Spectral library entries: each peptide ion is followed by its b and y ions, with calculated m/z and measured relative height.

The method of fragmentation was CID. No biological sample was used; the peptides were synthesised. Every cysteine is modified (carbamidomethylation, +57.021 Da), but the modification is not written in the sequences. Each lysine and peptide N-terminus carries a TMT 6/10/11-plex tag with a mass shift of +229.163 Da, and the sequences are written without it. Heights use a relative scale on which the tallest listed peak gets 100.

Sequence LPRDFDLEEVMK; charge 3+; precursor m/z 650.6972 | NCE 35
298.708 / 4 "b3^2"
343.254 / 15 "b1"
356.221 / 26 "b4^2"
376.276 / 31 "y1"
429.755 / 3 "b5^2"
440.307 / 1 "b2"
487.269 / 100 "b6^2"
489.281 / 6 "y6^2"
507.316 / 45 "y2"
543.811 / 7 "b7^2"
546.794 / 2 "y7^2"
596.408 / 2 "b3"
606.385 / 29 "y3"
608.332 / 40 "b8^2"
620.328 / 3 "y8^2"
672.854 / 56 "b9^2"
711.435 / 4 "b4"
722.388 / 36 "b10^2"
735.427 / 22 "y4"
755.892 / 3 "y10^2"
787.908 / 11 "b11^2"
804.419 / 31 "y11^2"
858.503 / 2 "b5"
864.470 / 10 "y5"
973.530 / 9 "b6"
977.554 / 43 "y6"
1086.615 / 2 "b7"
1215.657 / 2 "b8"
1239.649 / 4 "y8"
1344.700 / 3 "b9"
1443.768 / 2 "b10"

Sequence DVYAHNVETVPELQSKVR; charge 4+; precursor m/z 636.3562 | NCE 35
345.197 / 5 "b1"
395.910 / 2 "y8^3"
408.216 / 55 "b5^2"
444.266 / 6 "b2"
465.238 / 63 "b6^2"
480.314 / 22 "y6^2"
505.630 / 1 "y11^3"
514.772 / 26 "b7^2"
544.835 / 1 "y7^2"
579.293 / 16 "b8^2"
593.361 / 56 "y8^2"
607.329 / 16 "b3"
642.896 / 11 "y9^2"
646.032 / 2 "y15^3"
678.366 / 68 "b4"
679.351 / 30 "b10^2"
693.419 / 46 "y10^2"
718.477 / 2 "y4"
727.878 / 1 "b11^2"
733.409 / 10 "y17^3"
757.941 / 100 "y11^2"
790.102 / 5 "b17^3"
792.399 / 3 "b12^2"
807.475 / 57 "y12^2"
815.425 / 13 "b5"
846.536 / 3 "y5"
848.941 / 1 "b13^2"
864.496 / 47 "y13^2"
929.468 / 1 "b6"
933.026 / 1 "y14^2"
959.620 / 2 "y6"
1028.536 / 2 "b7"
1185.715 / 11 "y8"

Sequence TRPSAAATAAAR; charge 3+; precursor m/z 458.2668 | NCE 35
159.100 / 2 "y3^2"
175.119 / 46 "y1"
194.619 / 11 "y4^2"
244.163 / 22 "b2^2"
245.143 / 7 "y5^2"
246.156 / 9 "y2"
280.661 / 4 "y6^2"
292.690 / 6 "b3^2"
316.180 / 43 "y7^2"
317.193 / 9 "y3"
331.218 / 6 "b1"
336.206 / 20 "b4^2"
351.698 / 4 "y8^2"
371.724 / 13 "b5^2"
388.230 / 19 "y4"
395.214 / 9 "y9^2"
407.243 / 13 "b6^2"
442.761 / 30 "b7^2"
443.741 / 74 "y10^2"
487.319 / 13 "b2"
489.278 / 33 "y5"
493.285 / 15 "b8^2"
521.791 / 6 "y11^2"
528.804 / 80 "b9^2"
560.315 / 35 "y6"
564.322 / 100 "b10^2"
584.372 / 7 "b3"
599.841 / 74 "b11^2"
631.352 / 31 "y7"
671.404 / 9 "b4"
702.389 / 9 "y8"
742.441 / 4 "b5"
789.421 / 4 "y9"
813.478 / 2 "b6"
884.515 / 2 "b7"
886.474 / 13 "y10"

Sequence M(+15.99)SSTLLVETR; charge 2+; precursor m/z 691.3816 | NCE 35
276.167 / 100 "y2"
377.206 / 13 "b1"
405.209 / 2 "y3"
459.766 / 1 "y8^2"
504.278 / 10 "y4"
551.270 / 2 "b3"
617.362 / 7 "y5"
652.317 / 11 "b4"
730.446 / 2 "y6"
765.401 / 13 "b5"
831.493 / 3 "y7"
878.485 / 18 "b6"
918.525 / 14 "y8"
977.554 / 23 "b7"
1005.557 / 25 "y9"
1106.596 / 97 "b8"
1207.644 / 10 "b9"

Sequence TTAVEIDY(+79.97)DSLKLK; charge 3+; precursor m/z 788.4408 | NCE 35
331.218 / 6 "b1"
376.276 / 29 "y1"
423.812 / 12 "y3^2"
432.266 / 6 "b2"
489.360 / 22 "y2"
503.303 / 14 "b3"
523.871 / 100 "y5^2"
581.384 / 5 "y6^2"
602.371 / 19 "b4"
702.899 / 70 "y7^2"
731.414 / 42 "b5"
760.412 / 47 "y8^2"
816.954 / 12 "y9^2"
844.498 / 10 "b6"
846.618 / 11 "y3"
881.476 / 4 "y10^2"
931.010 / 10 "y11^2"
937.981 / 32 "b12^2"
959.525 / 43 "b7"
966.528 / 14 "y12^2"
994.523 / 21 "b13^2"
1017.052 / 18 "y13^2"
1046.734 / 11 "y5"
1161.761 / 2 "y6"
1202.554 / 3 "b8"
1317.581 / 27 "b9"
1404.613 / 2 "b10"
1519.817 / 1 "y8"

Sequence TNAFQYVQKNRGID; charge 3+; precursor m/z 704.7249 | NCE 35
230.629 / 29 "y4^2"
445.261 / 29 "b2"
516.298 / 71 "b3"
574.294 / 29 "y5"
579.843 / 29 "y8^2"
663.366 / 100 "b4"
725.404 / 14 "y10^2"
769.940 / 57 "b9^2"
791.425 / 100 "b5"
798.938 / 29 "y11^2"
826.962 / 43 "b10^2"
834.457 / 43 "y12^2"
891.478 / 71 "y13^2"
931.552 / 29 "y6"
933.523 / 43 "b12^2"
954.488 / 57 "b6"
1053.557 / 14 "b7"
1059.611 / 14 "y7"